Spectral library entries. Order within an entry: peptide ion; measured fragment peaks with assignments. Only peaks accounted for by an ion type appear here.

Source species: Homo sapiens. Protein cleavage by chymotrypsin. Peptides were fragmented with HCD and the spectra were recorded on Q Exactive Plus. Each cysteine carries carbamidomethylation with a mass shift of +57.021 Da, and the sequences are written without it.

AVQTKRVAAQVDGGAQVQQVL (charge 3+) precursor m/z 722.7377
101.071 34 Q immonium
132.102 8 y1
171.113 8 b2
186.087 9 int(GGA)
231.170 13 y2
257.124 18 int(GAQ)
299.172 6 b3
341.217 11 y3-H2O
356.192 11 int(QVQ)
576.841 11 b11(2+)
634.359 18 b12(2+)
691.383 22 b14(2+)
726.898 34 b15(2+)
781.926 20 b16-H2O(2+)
790.928 100 b16(2+)
840.464 33 b17(2+)
875.476 10 y17-NH3(2+)
904.487 23 b18(2+)
968.514 17 b19(2+)
1152.683 7 b11
Certainty: confident